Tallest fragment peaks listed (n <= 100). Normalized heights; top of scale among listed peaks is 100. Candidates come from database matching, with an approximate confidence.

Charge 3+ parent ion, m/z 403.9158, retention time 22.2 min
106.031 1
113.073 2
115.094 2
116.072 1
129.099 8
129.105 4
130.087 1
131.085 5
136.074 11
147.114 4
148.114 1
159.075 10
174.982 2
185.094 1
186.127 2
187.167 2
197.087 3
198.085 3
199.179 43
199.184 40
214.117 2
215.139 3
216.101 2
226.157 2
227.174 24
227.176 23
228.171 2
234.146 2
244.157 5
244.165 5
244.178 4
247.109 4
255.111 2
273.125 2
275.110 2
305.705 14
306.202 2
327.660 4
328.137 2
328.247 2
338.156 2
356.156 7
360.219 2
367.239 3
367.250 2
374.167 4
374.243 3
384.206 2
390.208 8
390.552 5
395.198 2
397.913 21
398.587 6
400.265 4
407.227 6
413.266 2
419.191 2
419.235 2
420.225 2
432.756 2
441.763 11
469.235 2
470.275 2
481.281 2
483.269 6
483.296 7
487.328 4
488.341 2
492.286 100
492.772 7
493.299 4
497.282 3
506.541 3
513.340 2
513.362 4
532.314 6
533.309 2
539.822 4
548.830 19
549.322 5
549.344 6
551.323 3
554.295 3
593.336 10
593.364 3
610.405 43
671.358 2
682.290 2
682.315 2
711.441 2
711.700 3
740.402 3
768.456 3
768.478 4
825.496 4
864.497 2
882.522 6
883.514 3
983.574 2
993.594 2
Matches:
1. ILTGGGTPLRPK	confident, 99%
Formula: C54H96N16O15
Calculated mass: 1208.7241 Da
Error: +1.2 ppm
Backbone bonds with an ion: 11 of 11
Residues whose order the peaks leave open: none
Fragment matches:
mz,ion
492.286,y10^2
610.405,y5
199.179,a2
227.176,b2
397.913,p-18^3
548.830,y11^2
305.705,y5^2
441.763,y9^2
159.075,TG internal
483.269,y10-18^2
882.522,y9
532.314,b11^2
549.322,y11^2 M+1
131.085,TG-28 internal
244.165,y2
539.822,y11-18^2
400.265,y3
129.105,y1-18
825.496,y8
147.114,y1
768.478,y7
367.239,b4-18
198.085,TGG-18 internal
593.364,y5-17
215.139,LT internal
883.514,y9 M+1
273.125,TGGG internal
432.756,y9-18^2
481.281,b6-18
513.340,y4
711.441,y6
216.101,TGG internal
226.157,y2-18
306.202,y5^2 M+1
367.250,PLR internal
864.497,y9-18
983.574,y10
130.087,y1-17

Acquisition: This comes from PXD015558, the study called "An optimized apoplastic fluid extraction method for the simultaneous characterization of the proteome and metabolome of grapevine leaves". The sample originates from Vitis vinifera. The sample: material: leaf apoplastic fluid; extract: apoplastic proteins, methanol/ammonium acetate precipitated, in-gel trypsin digest. enzyme=trypsin. The instrument used was TripleTOF 6600.